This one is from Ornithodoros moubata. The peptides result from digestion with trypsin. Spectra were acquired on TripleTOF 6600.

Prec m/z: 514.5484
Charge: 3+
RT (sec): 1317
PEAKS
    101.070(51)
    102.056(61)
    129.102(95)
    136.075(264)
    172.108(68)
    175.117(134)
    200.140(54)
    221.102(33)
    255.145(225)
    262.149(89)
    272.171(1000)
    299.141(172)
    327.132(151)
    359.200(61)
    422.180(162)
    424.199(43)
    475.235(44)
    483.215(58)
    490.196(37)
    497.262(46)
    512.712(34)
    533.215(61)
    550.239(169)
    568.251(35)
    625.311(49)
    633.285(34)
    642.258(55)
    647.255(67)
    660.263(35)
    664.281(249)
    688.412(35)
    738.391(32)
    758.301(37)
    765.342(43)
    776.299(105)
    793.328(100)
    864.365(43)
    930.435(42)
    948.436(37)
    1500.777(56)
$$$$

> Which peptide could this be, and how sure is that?
YYYSTAENQC[Carbamidomethyl]SR
Chance of being right: 99%

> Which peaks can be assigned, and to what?
101.070 immonium Q; 102.056 immonium E; 136.075 immonium Y; 175.117 y1; 262.149 y2; 299.141 a2; 327.132 b2; 422.180 y3; 483.215 y8++; 490.196 b3; 533.215 y4-NH3; 550.239 y4; 647.255 y5-NH3; 660.263 b5-H2O; 664.281 y5; 776.299 y6-NH3; 793.328 y6; 864.365 y7

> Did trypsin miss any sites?
It has none.

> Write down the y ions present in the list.
y1, y2, y3, y4, y5, y6, y7 and y8.

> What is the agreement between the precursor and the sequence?
Expected m/z 514.5490; deviation -1.2 ppm.

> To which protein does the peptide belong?
BPTI/Kunitz inhibitor domain-containing protein (A0A1Z5LAR0), residues 42 to 53.